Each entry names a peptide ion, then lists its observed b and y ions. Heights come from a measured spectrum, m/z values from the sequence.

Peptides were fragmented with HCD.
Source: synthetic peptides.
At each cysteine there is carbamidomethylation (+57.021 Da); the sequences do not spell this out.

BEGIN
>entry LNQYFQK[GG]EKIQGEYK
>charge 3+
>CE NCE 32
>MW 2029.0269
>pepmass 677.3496
#1 m/z 147.113, intensità 0.40 [y1]
#2 m/z 228.134, intensità 0.65 [b2]
#3 m/z 310.176, intensità 1.00 [y2]
#4 m/z 356.193, intensità 0.32 [b3]
#5 m/z 496.240, intensità 0.58 [y4]
#6 m/z 519.256, intensità 0.08 [b4]
#7 m/z 618.833, intensità 0.23 [y9^2+]
#8 m/z 624.299, intensità 0.38 [y5]
#9 m/z 647.333, intensità 0.05 [b9^2+]
#10 m/z 682.862, intensità 0.18 [y10^2+]
#11 m/z 737.383, intensità 0.43 [y6]
#12 m/z 756.396, intensità 0.72 [y11^2+]
#13 m/z 796.415, intensità 0.04 [b12^2+]
#14 m/z 837.928, intensità 0.63 [y12^2+]
#15 m/z 865.478, intensità 0.35 [y7]
#16 m/z 901.957, intensità 0.11 [y13^2+]
#17 m/z 942.468, intensità 0.19 [b14^2+]
#18 m/z 958.979, intensità 0.15 [y14^2+]
#19 m/z 994.520, intensità 0.35 [y8]
#20 m/z 1236.658, intensità 0.21 [y9]
#21 m/z 1364.717, intensità 0.04 [y10]
#22 m/z 1511.785, intensità 0.05 [y11]
END

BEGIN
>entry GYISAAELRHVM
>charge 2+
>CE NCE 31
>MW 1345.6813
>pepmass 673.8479
#1 m/z 150.058, intensità 0.06 [y1]
#2 m/z 221.092, intensità 0.41 [b2]
#3 m/z 249.127, intensità 0.07 [y2]
#4 m/z 334.176, intensità 0.14 [b3]
#5 m/z 386.186, intensità 0.09 [y3]
#6 m/z 421.208, intensità 0.12 [b4]
#7 m/z 428.229, intensità 0.02 [y7^2+]
#8 m/z 463.747, intensità 0.08 [y8^2+]
#9 m/z 481.259, intensità 0.04 [b9^2+]
#10 m/z 492.245, intensità 0.04 [b5]
#11 m/z 507.263, intensità 0.30 [y9^2+]
#12 m/z 542.287, intensità 0.12 [y4]
#13 m/z 549.788, intensità 0.29 [b10^2+]
#14 m/z 563.282, intensità 0.03 [b6]
#15 m/z 563.805, intensità 0.33 [y10^2+]
#16 m/z 599.322, intensità 0.24 [b11^2+]
#17 m/z 645.337, intensità 0.03 [y11^2+]
#18 m/z 655.371, intensità 0.23 [y5]
#19 m/z 692.325, intensità 0.03 [b7]
#20 m/z 784.413, intensità 0.23 [y6]
#21 m/z 855.451, intensità 0.49 [y7]
#22 m/z 926.488, intensità 0.35 [y8]
#23 m/z 961.510, intensità 0.13 [b9]
#24 m/z 1013.520, intensità 1.00 [y9]
#25 m/z 1098.569, intensità 0.11 [b10]
#26 m/z 1126.604, intensità 0.13 [y10]
END

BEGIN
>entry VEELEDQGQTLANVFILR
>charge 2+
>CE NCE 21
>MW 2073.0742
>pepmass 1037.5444
#1 m/z 175.119, intensità 0.51 [y1]
#2 m/z 229.118, intensità 0.14 [b2]
#3 m/z 288.203, intensità 0.64 [y2]
#4 m/z 358.161, intensità 0.31 [b3]
#5 m/z 401.287, intensità 0.49 [y3]
#6 m/z 471.245, intensità 0.29 [b4]
#7 m/z 548.355, intensità 1.00 [y4]
#8 m/z 600.288, intensità 0.36 [b5]
#9 m/z 647.424, intensità 0.25 [y5]
#10 m/z 680.391, intensità 0.02 [y12^2+]
#11 m/z 715.314, intensità 0.31 [b6]
#12 m/z 737.904, intensità 0.03 [y13^2+]
#13 m/z 761.467, intensità 0.66 [y6]
#14 m/z 802.426, intensità 0.06 [y14^2+]
#15 m/z 832.504, intensità 0.98 [y7]
#16 m/z 843.373, intensità 0.45 [b7]
#17 m/z 858.968, intensità 0.26 [y15^2+]
#18 m/z 900.395, intensità 0.15 [b8]
#19 m/z 923.489, intensità 0.28 [y16^2+]
#20 m/z 945.588, intensità 0.43 [y8]
#21 m/z 988.010, intensità 0.04 [y17^2+]
#22 m/z 1046.636, intensità 0.69 [y9]
#23 m/z 1129.501, intensità 0.21 [b10]
#24 m/z 1174.694, intensità 0.19 [y10]
#25 m/z 1231.716, intensità 0.75 [y11]
#26 m/z 1242.585, intensità 0.27 [b11]
#27 m/z 1313.622, intensità 0.20 [b12]
#28 m/z 1359.774, intensità 0.28 [y12]
#29 m/z 1427.665, intensità 0.08 [b13]
#30 m/z 1474.801, intensità 0.43 [y13]
#31 m/z 1526.733, intensità 0.30 [b14]
#32 m/z 1603.844, intensità 0.20 [y14]
#33 m/z 1673.802, intensità 0.12 [b15]
#34 m/z 1716.928, intensità 0.05 [y15]
#35 m/z 1786.886, intensità 0.11 [b16]
#36 m/z 1899.970, intensità 0.08 [b17]
END

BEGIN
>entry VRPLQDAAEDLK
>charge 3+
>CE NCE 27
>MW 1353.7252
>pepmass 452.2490
#1 m/z 147.113, intensità 0.15 [y1]
#2 m/z 233.660, intensità 0.05 [b4^2+]
#3 m/z 256.177, intensità 0.47 [b2]
#4 m/z 260.197, intensità 0.53 [y2]
#5 m/z 288.155, intensità 0.05 [y5^2+]
#6 m/z 297.690, intensità 0.42 [b5^2+]
#7 m/z 323.674, intensità 0.04 [y6^2+]
#8 m/z 353.230, intensità 0.04 [b3]
#9 m/z 355.203, intensità 0.32 [b6^2+]
#10 m/z 375.224, intensità 0.19 [y3]
#11 m/z 390.722, intensità 0.18 [b7^2+]
#12 m/z 426.240, intensità 0.03 [b8^2+]
#13 m/z 466.314, intensità 0.85 [b4]
#14 m/z 504.266, intensità 0.43 [y4]
#15 m/z 550.285, intensità 0.06 [y10^2+]
#16 m/z 575.304, intensità 1.00 [y5]
#17 m/z 594.372, intensità 0.18 [b5]
#18 m/z 628.336, intensità 0.05 [y11^2+]
#19 m/z 646.341, intensità 0.36 [y6]
#20 m/z 709.399, intensità 0.46 [b6]
#21 m/z 761.368, intensità 0.72 [y7]
#22 m/z 780.436, intensità 0.08 [b7]
#23 m/z 851.473, intensità 0.02 [b8]
#24 m/z 889.426, intensità 0.02 [y8]
END

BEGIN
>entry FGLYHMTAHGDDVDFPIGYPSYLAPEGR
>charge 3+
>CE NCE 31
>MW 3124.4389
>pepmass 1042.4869
#1 m/z 232.140, intensità 0.09 [y2]
#2 m/z 318.181, intensità 0.07 [b3]
#3 m/z 458.236, intensità 0.22 [y4]
#4 m/z 529.273, intensità 0.17 [y5]
#5 m/z 618.303, intensità 0.10 [b5]
#6 m/z 642.357, intensità 0.09 [y6]
#7 m/z 673.285, intensità 0.32 [b12^2+]
#8 m/z 749.344, intensità 0.07 [b6]
#9 m/z 780.333, intensità 0.73 [b14^2+]
#10 m/z 805.420, intensità 0.07 [y7]
#11 m/z 850.392, intensità 0.06 [b7]
#12 m/z 853.867, intensità 0.24 [b15^2+]
#13 m/z 892.452, intensità 0.07 [y8]
#14 m/z 902.393, intensità 0.17 [b16^2+]
#15 m/z 987.446, intensità 0.06 [b18^2+]
#16 m/z 989.505, intensità 1.00 [y9]
#17 m/z 1058.488, intensità 0.08 [b9]
#18 m/z 1152.568, intensità 0.09 [y10]
#19 m/z 1209.590, intensità 0.46 [y11]
#20 m/z 1322.674, intensità 0.10 [y12]
#21 m/z 1345.563, intensità 0.08 [b12]
#22 m/z 1419.727, intensità 0.37 [y13]
#23 m/z 1559.658, intensità 0.14 [b14]
#24 m/z 1566.795, intensità 0.05 [y14]
#25 m/z 1706.727, intensità 0.09 [b15]
END

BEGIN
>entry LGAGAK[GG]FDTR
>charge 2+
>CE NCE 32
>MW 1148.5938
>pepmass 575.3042
#1 m/z 171.113, intensità 0.34 [b2]
#2 m/z 175.119, intensità 0.13 [y1]
#3 m/z 242.150, intensità 0.07 [b3]
#4 m/z 276.167, intensità 1.00 [y2]
#5 m/z 299.171, intensità 0.06 [b4]
#6 m/z 370.208, intensità 0.03 [b5]
#7 m/z 390.704, intensità 0.11 [y5^2+]
#8 m/z 391.194, intensità 0.14 [y3]
#9 m/z 426.222, intensità 0.15 [y6^2+]
#10 m/z 454.733, intensità 0.18 [y7^2+]
#11 m/z 490.251, intensità 0.26 [y8^2+]
#12 m/z 518.762, intensità 0.26 [y9^2+]
#13 m/z 538.262, intensità 0.44 [y4]
#14 m/z 612.346, intensità 0.06 [b6]
#15 m/z 759.415, intensità 0.02 [b7]
#16 m/z 780.400, intensità 0.45 [y5]
#17 m/z 851.437, intensità 0.22 [y6]
#18 m/z 874.442, intensità 0.12 [b8]
#19 m/z 908.458, intensità 0.61 [y7]
#20 m/z 979.496, intensità 0.22 [y8]
#21 m/z 1036.517, intensità 0.46 [y9]
END

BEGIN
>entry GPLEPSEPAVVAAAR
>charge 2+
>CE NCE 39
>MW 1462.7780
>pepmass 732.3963
#1 m/z 155.081, intensità 0.62 [b2]
#2 m/z 175.119, intensità 0.11 [y1]
#3 m/z 246.156, intensità 0.02 [y2]
#4 m/z 268.166, intensità 0.31 [b3]
#5 m/z 317.193, intensità 0.03 [y3]
#6 m/z 377.732, intensità 0.02 [y8^2+]
#7 m/z 388.230, intensità 0.05 [y4]
#8 m/z 397.208, intensità 0.07 [b4]
#9 m/z 487.299, intensità 0.08 [y5]
#10 m/z 581.293, intensità 0.05 [b6]
#11 m/z 586.367, intensità 0.05 [y6]
#12 m/z 657.404, intensità 0.04 [y7]
#13 m/z 754.457, intensità 0.61 [y8]
#14 m/z 883.500, intensità 0.05 [y9]
#15 m/z 970.532, intensità 0.12 [y10]
#16 m/z 1067.584, intensità 1.00 [y11]
#17 m/z 1196.627, intensità 0.08 [y12]
#18 m/z 1309.711, intensità 0.04 [y13]
END

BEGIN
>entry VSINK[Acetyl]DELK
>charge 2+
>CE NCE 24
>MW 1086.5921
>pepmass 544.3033
#1 m/z 147.113, intensità 0.13 [y1]
#2 m/z 187.108, intensità 0.44 [b2]
#3 m/z 260.197, intensità 0.12 [y2]
#4 m/z 300.192, intensità 0.03 [b3]
#5 m/z 389.239, intensità 0.05 [y3]
#6 m/z 394.711, intensità 0.05 [y6^2+]
#7 m/z 414.235, intensità 0.06 [b4]
#8 m/z 451.253, intensità 0.74 [y7^2+]
#9 m/z 494.769, intensità 0.36 [y8^2+]
#10 m/z 504.266, intensità 0.16 [y4]
#11 m/z 584.340, intensità 0.03 [b5]
#12 m/z 674.372, intensità 0.25 [y5]
#13 m/z 699.367, intensità 0.03 [b6]
#14 m/z 788.415, intensità 1.00 [y6]
#15 m/z 828.410, intensità 0.04 [b7]
#16 m/z 901.499, intensità 0.71 [y7]
#17 m/z 941.494, intensità 0.03 [b8]
#18 m/z 988.531, intensità 0.67 [y8]
END

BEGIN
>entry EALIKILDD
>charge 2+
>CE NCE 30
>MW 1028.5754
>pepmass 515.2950
#1 m/z 134.045, intensità 0.43 [y1]
#2 m/z 201.087, intensità 0.37 [b2]
#3 m/z 249.072, intensità 0.66 [y2]
#4 m/z 314.171, intensità 0.14 [b3]
#5 m/z 358.713, intensità 0.05 [y6^2+]
#6 m/z 362.156, intensità 0.08 [y3]
#7 m/z 415.255, intensità 0.05 [y7^2+]
#8 m/z 427.255, intensità 0.04 [b4]
#9 m/z 475.240, intensità 0.08 [y4]
#10 m/z 603.335, intensità 1.00 [y5]
#11 m/z 668.434, intensità 0.07 [b6]
#12 m/z 716.419, intensità 0.55 [y6]
#13 m/z 781.518, intensità 0.04 [b7]
#14 m/z 829.503, intensità 0.25 [y7]
#15 m/z 896.545, intensità 0.02 [b8]
#16 m/z 900.540, intensità 0.03 [y8]
END

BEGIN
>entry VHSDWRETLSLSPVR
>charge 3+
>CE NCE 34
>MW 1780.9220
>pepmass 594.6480
#1 m/z 175.119, intensità 0.17 [y1]
#2 m/z 186.124, intensità 0.01 [y3^2+]
#3 m/z 237.135, intensità 0.39 [b2]
#4 m/z 324.167, intensità 0.02 [b3]
#5 m/z 371.240, intensità 0.04 [y3]
#6 m/z 439.194, intensità 0.04 [b4]
#7 m/z 458.272, intensità 0.08 [y4]
#8 m/z 506.236, intensità 0.01 [b8^2+]
#9 m/z 571.356, intensità 0.04 [y5]
#10 m/z 579.336, intensità 0.02 [y10^2+]
#11 m/z 658.388, intensità 0.11 [y6]
#12 m/z 672.375, intensità 1.00 [y11^2+]
#13 m/z 729.889, intensità 0.10 [y12^2+]
#14 m/z 771.472, intensità 0.04 [y7]
#15 m/z 773.405, intensità 0.75 [y13^2+]
#16 m/z 841.934, intensità 0.07 [y14^2+]
#17 m/z 872.520, intensità 0.04 [y8]
#18 m/z 1001.563, intensità 0.04 [y9]
END

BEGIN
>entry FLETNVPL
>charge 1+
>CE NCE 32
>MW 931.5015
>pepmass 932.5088
#1 m/z 229.155, intensità 1.00 [y2]
#2 m/z 261.160, intensità 0.97 [b2]
#3 m/z 328.223, intensità 0.08 [y3]
#4 m/z 390.202, intensità 0.54 [b3]
#5 m/z 491.250, intensità 0.28 [b4]
#6 m/z 605.293, intensità 0.28 [b5]
#7 m/z 704.361, intensità 0.55 [b6]
END

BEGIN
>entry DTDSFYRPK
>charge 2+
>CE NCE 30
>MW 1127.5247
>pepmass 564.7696
#1 m/z 147.113, intensità 0.80 [y1]
#2 m/z 217.082, intensità 0.56 [b2]
#3 m/z 244.166, intensità 0.43 [y2]
#4 m/z 332.109, intensità 0.16 [b3]
#5 m/z 399.219, intensità 0.14 [y6^2+]
#6 m/z 400.267, intensità 0.24 [y3]
#7 m/z 419.141, intensità 0.15 [b4]
#8 m/z 456.732, intensità 0.32 [y7^2+]
#9 m/z 507.256, intensità 1.00 [y8^2+]
#10 m/z 563.330, intensità 0.93 [y4]
#11 m/z 710.398, intensità 0.63 [y5]
#12 m/z 797.430, intensità 0.82 [y6]
#13 m/z 885.374, intensità 0.17 [b7]
#14 m/z 912.457, intensità 1.00 [y7]
END

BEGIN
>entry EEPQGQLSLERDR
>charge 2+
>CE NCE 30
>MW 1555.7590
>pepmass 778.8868
#1 m/z 175.119, intensità 0.24 [y1]
#2 m/z 259.092, intensità 0.03 [b2]
#3 m/z 290.146, intensità 0.01 [y2]
#4 m/z 446.247, intensità 0.03 [y3]
#5 m/z 537.289, intensità 0.04 [y9^2+]
#6 m/z 649.844, intensità 1.00 [y11^2+]
#7 m/z 714.365, intensità 0.28 [y12^2+]
#8 m/z 775.406, intensità 0.02 [y6]
#9 m/z 1382.655, intensità 0.16 [b12]
END